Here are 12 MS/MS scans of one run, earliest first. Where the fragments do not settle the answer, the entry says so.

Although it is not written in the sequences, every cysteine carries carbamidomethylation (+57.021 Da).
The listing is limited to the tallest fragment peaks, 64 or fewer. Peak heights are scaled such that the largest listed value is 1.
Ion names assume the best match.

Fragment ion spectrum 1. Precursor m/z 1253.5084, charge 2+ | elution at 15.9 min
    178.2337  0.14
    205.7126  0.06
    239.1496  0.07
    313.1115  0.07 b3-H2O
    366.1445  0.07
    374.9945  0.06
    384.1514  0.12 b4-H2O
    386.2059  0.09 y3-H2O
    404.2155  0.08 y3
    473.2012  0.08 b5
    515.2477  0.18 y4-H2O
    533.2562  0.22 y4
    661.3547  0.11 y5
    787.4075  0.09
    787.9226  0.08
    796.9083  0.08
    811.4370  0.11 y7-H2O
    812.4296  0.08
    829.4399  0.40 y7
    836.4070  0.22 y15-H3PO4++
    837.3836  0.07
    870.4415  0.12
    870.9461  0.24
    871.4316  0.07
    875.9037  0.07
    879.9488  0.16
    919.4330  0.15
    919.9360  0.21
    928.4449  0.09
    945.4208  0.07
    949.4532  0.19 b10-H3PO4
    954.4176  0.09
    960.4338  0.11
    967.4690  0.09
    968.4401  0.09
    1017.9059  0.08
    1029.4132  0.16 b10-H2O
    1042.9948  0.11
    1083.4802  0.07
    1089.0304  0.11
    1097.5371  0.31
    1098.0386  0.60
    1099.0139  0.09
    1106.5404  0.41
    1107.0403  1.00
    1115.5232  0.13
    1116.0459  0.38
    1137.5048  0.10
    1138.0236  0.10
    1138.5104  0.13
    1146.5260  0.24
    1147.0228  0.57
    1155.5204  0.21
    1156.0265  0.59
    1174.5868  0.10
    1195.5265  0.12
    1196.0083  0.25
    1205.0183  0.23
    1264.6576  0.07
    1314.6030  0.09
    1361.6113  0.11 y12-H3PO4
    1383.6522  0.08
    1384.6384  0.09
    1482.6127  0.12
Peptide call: ENSAAPS[Phospho]PGRPQS[Phospho]AS[Phospho]PAKEEQK
Probability correct: 80%
Close rivals: none close

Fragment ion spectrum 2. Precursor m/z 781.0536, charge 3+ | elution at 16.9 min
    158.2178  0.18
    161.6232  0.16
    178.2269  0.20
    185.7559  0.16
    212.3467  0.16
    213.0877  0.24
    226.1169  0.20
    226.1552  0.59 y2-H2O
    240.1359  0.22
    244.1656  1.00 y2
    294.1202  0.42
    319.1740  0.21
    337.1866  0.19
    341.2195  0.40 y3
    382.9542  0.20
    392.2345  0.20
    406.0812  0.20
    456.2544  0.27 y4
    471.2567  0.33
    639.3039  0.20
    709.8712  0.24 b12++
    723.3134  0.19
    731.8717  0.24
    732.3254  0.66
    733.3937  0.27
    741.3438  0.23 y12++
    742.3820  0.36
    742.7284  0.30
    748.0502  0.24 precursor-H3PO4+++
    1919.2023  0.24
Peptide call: HVKLLS[Phospho]TNM[Oxidation]GLKVT[Phospho]WDPPK via the M+1 peak
Probability correct: 40%
Close rivals: HVKLLST[Phospho]NM[Oxidation]GLKVT[Phospho]WDPPK via the M+1 peak (20%); HVKLLS[Phospho]T[Phospho]NM[Oxidation]GLKVTWDPPK via the M+1 peak (5%)

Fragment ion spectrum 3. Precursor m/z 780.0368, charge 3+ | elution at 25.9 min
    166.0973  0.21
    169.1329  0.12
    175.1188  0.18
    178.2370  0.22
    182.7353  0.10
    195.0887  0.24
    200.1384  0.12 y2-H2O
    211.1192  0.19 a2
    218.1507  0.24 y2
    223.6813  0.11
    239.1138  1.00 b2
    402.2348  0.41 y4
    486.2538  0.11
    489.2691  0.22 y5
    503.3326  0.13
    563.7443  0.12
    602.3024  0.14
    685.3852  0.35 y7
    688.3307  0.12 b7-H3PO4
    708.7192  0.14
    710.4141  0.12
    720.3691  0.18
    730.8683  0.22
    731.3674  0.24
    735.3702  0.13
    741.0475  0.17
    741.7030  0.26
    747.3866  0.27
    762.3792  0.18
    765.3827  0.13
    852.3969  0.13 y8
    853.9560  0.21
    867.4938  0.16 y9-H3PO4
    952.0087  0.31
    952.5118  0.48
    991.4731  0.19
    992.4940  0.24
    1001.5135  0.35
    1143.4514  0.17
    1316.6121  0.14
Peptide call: HTPVS[Phospho]PSSKNEKLS[Phospho]PVSPSAK via the M+1 peak
Probability correct: 45%
Close rivals: HTPVSPS[Phospho]SKNEKLS[Phospho]PVSPSAK via the M+1 peak (20%); HTPVSPSS[Phospho]KNEKLS[Phospho]PVSPSAK via the M+1 peak (15%)
Organism: Mus musculus

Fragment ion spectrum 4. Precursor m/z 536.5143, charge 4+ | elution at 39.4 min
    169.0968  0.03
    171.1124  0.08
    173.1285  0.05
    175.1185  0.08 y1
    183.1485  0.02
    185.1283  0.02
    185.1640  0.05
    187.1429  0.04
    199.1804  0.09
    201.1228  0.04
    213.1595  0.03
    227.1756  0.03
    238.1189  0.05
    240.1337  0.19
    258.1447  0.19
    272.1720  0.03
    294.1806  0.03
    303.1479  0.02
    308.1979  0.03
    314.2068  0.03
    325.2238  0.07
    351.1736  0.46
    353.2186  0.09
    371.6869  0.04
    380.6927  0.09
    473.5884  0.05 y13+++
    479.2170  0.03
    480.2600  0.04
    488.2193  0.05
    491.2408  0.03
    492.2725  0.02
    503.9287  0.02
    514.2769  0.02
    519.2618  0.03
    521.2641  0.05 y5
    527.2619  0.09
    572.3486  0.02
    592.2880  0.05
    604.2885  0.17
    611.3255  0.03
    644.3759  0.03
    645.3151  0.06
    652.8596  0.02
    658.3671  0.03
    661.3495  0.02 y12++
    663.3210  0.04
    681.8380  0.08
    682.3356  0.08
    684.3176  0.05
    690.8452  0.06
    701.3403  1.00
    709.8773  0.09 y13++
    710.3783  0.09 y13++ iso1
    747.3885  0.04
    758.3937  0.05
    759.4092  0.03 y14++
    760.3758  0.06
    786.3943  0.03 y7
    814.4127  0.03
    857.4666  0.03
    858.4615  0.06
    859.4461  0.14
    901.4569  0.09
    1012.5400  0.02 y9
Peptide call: TTS[Phospho]PASVPTAHLIHQTTGSR via the M+1 peak
Probability correct: 30%
Close rivals: TTSPAS[Phospho]VPTAHLIHQTTGSR via the M+1 peak (15%); T[Phospho]TSPASVPTAHLIHQTTGSR via the M+1 peak (5%); TT[Phospho]SPASVPTAHLIHQTTGSR via the M+1 peak (5%)

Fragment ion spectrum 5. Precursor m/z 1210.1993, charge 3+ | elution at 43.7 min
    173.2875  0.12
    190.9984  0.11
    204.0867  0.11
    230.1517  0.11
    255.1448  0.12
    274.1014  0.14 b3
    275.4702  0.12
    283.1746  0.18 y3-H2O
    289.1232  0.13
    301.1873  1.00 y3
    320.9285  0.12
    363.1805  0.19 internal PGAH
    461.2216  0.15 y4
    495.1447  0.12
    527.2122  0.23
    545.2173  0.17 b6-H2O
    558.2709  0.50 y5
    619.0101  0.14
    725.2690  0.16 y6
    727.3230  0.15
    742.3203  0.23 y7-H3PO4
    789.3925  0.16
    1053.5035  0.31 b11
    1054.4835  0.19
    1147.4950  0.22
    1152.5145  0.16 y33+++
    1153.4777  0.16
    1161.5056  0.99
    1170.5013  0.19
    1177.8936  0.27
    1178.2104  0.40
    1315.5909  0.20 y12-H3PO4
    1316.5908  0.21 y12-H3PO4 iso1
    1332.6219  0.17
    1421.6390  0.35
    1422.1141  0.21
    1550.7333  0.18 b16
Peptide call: GDTSTTKPGAHPTLDANGDALGHTACLQDS[Phospho]PCPGK via the M+1 peak
Probability correct: 85%
Close rivals: none close
Modifications: phosphorylation on S30
Matched intensity: 44%
Organism: Mus musculus

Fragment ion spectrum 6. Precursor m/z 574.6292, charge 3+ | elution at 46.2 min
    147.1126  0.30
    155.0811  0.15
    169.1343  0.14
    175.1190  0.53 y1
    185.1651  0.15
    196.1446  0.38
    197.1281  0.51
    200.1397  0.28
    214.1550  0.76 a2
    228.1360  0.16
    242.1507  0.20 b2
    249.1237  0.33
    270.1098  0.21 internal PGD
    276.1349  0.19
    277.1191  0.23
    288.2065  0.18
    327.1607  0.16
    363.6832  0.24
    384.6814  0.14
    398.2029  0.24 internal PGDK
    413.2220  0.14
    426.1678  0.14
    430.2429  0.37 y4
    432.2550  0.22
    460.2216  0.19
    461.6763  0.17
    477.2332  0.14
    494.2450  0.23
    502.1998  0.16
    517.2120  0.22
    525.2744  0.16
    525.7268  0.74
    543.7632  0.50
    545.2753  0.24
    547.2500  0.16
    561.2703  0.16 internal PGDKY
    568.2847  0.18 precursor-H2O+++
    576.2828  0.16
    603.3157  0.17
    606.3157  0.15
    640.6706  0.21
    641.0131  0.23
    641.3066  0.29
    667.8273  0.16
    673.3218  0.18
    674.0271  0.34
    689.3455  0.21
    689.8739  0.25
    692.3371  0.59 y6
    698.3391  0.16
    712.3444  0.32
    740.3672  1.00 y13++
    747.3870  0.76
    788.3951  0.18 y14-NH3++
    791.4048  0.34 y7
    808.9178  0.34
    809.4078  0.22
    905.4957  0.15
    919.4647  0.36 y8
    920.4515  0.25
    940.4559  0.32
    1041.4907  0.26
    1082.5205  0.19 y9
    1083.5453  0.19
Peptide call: QIPGDKYQVFDSAPR via the M+1 peak
Probability correct: 99%
Close rivals: none close
Modifications: none
Matched intensity: 30%
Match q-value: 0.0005
Organism: Mus musculus

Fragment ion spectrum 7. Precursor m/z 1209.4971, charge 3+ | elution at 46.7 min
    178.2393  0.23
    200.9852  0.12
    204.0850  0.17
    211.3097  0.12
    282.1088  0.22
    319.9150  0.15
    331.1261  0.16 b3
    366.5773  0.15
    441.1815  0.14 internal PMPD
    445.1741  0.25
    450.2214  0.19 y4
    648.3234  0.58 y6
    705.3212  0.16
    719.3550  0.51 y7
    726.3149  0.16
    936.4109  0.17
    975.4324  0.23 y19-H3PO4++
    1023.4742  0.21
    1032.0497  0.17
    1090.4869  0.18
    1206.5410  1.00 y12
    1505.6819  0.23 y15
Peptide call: TNDSTEQNVSDGTPMPDS[Phospho]YPTTPSSTDAPTSESK via the M+2 peak
Probability correct: 40%
Close rivals: TNDSTEQNVSDGT[Phospho]PMPDSYPTTPSSTDAPTSESK via the M+2 peak (5%); TNDSTEQNVSDGTPMPDSYPTT[Phospho]PSSTDAPTSESK via the M+2 peak (5%)

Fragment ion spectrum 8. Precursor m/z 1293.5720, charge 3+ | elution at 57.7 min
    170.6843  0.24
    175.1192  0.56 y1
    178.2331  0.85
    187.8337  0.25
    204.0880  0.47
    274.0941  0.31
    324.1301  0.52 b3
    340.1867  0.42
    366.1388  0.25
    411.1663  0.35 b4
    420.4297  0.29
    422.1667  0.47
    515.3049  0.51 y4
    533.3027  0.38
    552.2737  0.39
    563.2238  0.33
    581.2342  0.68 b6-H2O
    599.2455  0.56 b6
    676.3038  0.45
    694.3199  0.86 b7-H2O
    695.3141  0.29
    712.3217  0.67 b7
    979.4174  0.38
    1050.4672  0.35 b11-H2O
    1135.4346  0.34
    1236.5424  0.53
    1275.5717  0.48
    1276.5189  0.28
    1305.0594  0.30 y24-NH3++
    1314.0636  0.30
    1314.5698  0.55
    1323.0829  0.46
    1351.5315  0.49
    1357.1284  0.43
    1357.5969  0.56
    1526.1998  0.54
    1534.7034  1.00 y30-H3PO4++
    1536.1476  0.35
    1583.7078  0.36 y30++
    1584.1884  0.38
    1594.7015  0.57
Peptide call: GEHSSTLPASTPSYTSGTSPTSLSSLEEDSDSS[Phospho]PSRR via the M+1 peak
Probability correct: 25%
Close rivals: none close

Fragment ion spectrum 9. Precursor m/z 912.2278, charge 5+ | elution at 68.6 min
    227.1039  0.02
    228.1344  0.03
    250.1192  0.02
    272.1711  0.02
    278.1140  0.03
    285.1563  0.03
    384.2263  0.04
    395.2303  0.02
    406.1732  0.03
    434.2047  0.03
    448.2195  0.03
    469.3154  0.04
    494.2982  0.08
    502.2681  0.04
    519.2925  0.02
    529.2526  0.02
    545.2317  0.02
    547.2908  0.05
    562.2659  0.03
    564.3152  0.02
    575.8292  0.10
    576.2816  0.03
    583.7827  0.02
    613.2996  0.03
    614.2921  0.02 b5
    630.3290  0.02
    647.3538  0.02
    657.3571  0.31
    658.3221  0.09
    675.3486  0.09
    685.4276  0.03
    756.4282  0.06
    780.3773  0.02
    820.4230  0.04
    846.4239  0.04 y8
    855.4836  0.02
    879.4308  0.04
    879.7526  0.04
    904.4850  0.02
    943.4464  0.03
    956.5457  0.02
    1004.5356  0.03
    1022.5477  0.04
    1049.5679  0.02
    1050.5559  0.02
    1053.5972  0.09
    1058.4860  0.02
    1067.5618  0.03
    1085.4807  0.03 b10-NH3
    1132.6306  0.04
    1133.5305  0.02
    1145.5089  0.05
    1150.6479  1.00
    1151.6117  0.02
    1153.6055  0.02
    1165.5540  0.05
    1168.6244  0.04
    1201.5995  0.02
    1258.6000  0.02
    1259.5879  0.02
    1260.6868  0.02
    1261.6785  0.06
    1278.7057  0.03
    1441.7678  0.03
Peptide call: NRDVEMGNSVIEENEMKKPY[Phospho]QLIAQDNEPEKPVADSETK via the M+2 peak
Probability correct: 25%
Close rivals: NRDVEMGNS[Phospho]VIEENEMKKPYQLIAQDNEPEKPVADSETK via the M+2 peak (10%); NRDVEMGNSVIEEN[Deamidated]EMKKPY[Phospho]QLIAQDNEPEKPVADSETK via the M+1 peak (5%); NRDVEMGNSVIEENEMKKPY[Phospho]QLIAQDN[Deamidated]EPEKPVADSETK via the M+1 peak (5%)

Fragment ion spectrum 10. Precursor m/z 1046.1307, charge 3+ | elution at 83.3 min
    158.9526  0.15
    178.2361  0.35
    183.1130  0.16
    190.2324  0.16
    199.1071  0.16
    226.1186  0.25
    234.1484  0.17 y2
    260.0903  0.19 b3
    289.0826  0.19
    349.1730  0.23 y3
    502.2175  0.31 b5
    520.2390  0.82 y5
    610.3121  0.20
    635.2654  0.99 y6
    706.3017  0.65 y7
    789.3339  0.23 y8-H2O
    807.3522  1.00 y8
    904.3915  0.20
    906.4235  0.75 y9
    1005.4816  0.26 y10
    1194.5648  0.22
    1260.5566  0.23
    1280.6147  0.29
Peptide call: GSDELLS[Phospho]GSVLSSPNSNMSGMVVTAN[Deamidated]GNDSK via the M+1 peak
Probability correct: 85%
Close rivals: none close
Modifications: phosphorylation on S7 and deamidation on N26
Matched intensity: 69%
Organism: Mus musculus

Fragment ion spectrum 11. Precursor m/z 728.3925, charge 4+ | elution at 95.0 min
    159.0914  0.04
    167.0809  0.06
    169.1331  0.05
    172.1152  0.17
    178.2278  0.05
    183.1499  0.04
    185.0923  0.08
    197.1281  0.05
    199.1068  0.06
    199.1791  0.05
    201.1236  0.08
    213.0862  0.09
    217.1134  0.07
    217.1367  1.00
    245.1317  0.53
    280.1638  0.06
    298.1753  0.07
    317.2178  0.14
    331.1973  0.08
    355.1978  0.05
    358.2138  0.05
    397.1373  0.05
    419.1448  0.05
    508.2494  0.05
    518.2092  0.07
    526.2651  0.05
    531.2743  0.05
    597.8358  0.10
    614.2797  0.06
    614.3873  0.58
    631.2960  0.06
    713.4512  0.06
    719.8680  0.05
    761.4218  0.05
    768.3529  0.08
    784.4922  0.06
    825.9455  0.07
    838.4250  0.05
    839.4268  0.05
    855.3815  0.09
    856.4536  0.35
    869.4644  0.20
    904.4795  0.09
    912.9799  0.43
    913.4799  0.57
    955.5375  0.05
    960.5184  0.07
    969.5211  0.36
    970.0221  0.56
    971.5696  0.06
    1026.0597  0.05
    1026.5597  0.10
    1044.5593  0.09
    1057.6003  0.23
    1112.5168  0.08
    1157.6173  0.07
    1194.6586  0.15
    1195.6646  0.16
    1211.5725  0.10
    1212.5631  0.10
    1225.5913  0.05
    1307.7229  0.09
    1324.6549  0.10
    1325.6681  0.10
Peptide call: not identified

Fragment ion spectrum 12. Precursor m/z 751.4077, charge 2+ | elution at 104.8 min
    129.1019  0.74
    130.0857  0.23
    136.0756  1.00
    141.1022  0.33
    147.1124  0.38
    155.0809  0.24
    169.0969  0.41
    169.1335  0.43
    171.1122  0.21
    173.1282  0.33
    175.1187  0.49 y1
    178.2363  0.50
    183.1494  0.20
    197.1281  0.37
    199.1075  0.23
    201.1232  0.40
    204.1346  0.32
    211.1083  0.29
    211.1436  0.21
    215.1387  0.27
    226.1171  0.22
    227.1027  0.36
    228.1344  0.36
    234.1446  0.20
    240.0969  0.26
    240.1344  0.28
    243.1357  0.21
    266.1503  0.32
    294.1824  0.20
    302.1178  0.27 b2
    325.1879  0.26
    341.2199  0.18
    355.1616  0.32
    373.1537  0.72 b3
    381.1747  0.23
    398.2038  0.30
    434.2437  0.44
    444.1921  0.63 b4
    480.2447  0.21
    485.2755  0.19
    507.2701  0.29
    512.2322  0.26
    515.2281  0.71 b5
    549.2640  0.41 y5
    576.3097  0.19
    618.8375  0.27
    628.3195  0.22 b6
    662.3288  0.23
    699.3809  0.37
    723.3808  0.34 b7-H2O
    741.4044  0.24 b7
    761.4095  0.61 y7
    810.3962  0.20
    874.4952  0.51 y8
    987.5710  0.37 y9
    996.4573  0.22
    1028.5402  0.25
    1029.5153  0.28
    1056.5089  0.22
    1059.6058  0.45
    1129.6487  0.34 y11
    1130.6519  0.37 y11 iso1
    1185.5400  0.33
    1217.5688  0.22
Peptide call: [Formyl]-CLAAALIVLTESGR
Probability correct: 90%
Close rivals: none close
Modifications: formylation on the N-terminus
Mass error: +2.6 ppm
Matched intensity: 29%
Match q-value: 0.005
Organism: Mus musculus

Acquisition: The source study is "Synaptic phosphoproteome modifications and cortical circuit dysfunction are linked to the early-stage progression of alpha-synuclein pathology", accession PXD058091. Taxonomy: Mus musculus. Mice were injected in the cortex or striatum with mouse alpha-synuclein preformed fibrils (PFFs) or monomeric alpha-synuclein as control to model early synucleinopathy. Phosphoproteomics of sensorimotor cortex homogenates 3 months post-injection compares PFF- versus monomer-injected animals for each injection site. Proteolytic enzyme: trypsin. Tandem mass spectra were obtained on Orbitrap Fusion Lumos by means of HCD fragmentation.